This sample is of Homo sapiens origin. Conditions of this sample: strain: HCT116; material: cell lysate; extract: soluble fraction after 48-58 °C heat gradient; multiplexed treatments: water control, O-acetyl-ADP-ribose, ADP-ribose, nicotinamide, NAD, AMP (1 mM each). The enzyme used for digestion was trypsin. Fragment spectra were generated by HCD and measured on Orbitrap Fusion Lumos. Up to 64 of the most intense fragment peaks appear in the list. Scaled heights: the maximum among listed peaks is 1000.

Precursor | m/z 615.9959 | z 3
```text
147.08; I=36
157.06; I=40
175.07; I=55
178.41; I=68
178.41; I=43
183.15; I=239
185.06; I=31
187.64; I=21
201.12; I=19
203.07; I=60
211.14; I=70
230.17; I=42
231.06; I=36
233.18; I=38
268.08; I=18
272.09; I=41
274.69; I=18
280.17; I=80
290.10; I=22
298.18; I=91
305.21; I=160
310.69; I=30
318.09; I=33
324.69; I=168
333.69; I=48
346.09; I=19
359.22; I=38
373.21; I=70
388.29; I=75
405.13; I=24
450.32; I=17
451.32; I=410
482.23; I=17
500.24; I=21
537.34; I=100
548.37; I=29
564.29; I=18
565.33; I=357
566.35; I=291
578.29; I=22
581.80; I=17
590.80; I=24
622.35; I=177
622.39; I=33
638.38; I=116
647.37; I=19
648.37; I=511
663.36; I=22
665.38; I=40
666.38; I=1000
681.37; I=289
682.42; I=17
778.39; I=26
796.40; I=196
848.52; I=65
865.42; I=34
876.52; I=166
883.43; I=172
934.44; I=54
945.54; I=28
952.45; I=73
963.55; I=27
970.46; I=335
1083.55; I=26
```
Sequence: [+304.2071]-PYTPISSDDDK[+304.2071], firm
Mods: a TMTpro tag on the N-terminus and a TMTpro tag on K11; Elemental formula: C69[13C]14H130N14[15N]4O28; Calculated mass: 1844.9653 Da; Explained intensity: 83%; Cleavages seen: 9 of 10; From protein: NADH-cytochrome b5 reductase 3 (CYB5R3, P00387); Residues: 93-103; Taxon: Homo sapiens; Order not fixed by the main ion series: P1-Y2
Marked peaks:
147.08  int. SS-CO
157.06  int. SS-H2O
175.07  int. SS
183.15  int. PI-CO
185.06  int. SD-H2O
201.12  int. IS
203.07  int. SD
211.14  int. PI
231.06  int. DD
272.09  int. SSD-H2O
280.17  int. PIS-H2O
290.10  int. SSD
298.18  int. PIS
305.21  whole tag
318.09  int. SDD
346.09  int. DDD
405.13  int. SSDD
451.32  y1
500.24  int. PISSD
537.34  a2
565.33  b2
566.35  y2
581.80  y8-H2O 2+
590.80  y8 2+
638.38  a3
648.37  b3-H2O
663.36  y3-H2O
666.38  b3
681.37  y3
778.39  y4-H2O
796.40  y4
848.52  a5
865.42  y5-H2O
876.52  b5
883.43  y5
945.54  b6-H2O
952.45  y6-H2O
963.55  b6
970.46  y6
1083.55  y7